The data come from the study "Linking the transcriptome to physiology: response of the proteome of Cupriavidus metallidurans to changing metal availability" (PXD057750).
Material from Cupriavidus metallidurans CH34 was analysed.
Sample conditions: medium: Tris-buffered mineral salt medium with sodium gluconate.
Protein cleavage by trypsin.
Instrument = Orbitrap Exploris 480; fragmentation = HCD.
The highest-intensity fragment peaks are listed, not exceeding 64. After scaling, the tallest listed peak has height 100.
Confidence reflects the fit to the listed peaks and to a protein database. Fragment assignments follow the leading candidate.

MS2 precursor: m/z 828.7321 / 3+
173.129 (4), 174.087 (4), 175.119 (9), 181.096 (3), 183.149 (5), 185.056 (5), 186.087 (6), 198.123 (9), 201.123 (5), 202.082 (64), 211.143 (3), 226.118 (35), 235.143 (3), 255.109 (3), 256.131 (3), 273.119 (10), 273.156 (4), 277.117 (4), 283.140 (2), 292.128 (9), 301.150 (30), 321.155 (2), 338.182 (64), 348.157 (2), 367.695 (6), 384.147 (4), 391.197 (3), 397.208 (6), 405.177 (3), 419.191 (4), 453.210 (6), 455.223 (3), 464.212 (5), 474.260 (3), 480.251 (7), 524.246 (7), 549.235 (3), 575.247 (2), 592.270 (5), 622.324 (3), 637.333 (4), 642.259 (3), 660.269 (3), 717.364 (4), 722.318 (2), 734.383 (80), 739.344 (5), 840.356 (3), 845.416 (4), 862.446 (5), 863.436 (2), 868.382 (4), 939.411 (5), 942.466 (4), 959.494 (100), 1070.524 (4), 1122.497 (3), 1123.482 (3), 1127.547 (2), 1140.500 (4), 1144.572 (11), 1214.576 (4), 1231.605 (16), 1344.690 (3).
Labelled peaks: y1 +R at 175.119, y2 +Y at 338.182, y3 +D at 453.210, y4 +A at 524.246, y5 +L at 637.333, y6 +P at 734.383, y6²⁺ at 367.695, y7 +Q at 862.446, y8 +P at 959.494, y8²⁺ at 480.251, y10 +GQ at 1144.572, y11 +S at 1231.605, y12 +L at 1344.690, b2 +SN at 202.082, b3 +V at 301.150, b4 +Y at 464.212, b5 +Q at 592.270, b6 +F at 739.344, b7 +E at 868.382, b8 +A at 939.411, b10 +NS at 1140.500, y2-NH3 at 321.155, y7-NH3 at 845.416, y8-NH3 at 942.466, y9-NH3 at 1070.524, y10-NH3 at 1127.547, y11-NH3 at 1214.576, b2-NH3 at 185.056, b3-H2O at 283.140, b5-NH3 at 575.247, b6-NH3 at 722.318, a2 at 174.087, a3 at 273.156, internal SL-CO at 173.129, internal PL-CO at 183.149, internal AN at 186.087, internal QP-CO at 198.123, internal SL at 201.123, internal PL at 211.143, internal QP at 226.118, internal ANS-H2O at 255.109, internal ANS at 273.119, internal FE at 277.117, internal YQ at 292.128, internal FEA at 348.157, internal VYQ at 391.197, internal PLAD at 397.208, internal QFE at 405.177
Matches:
- SNVYQFEANSLSGQPQPLADYR (high, 99%)
Mods: none
Mass error: +1.1 ppm
Share of listed intensity explained: 93%
Backbone bonds with an ion: 18 of 21
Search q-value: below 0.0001
Protein's organism: Cupriavidus metallidurans
Precursor neutral mass: 2483.174 Da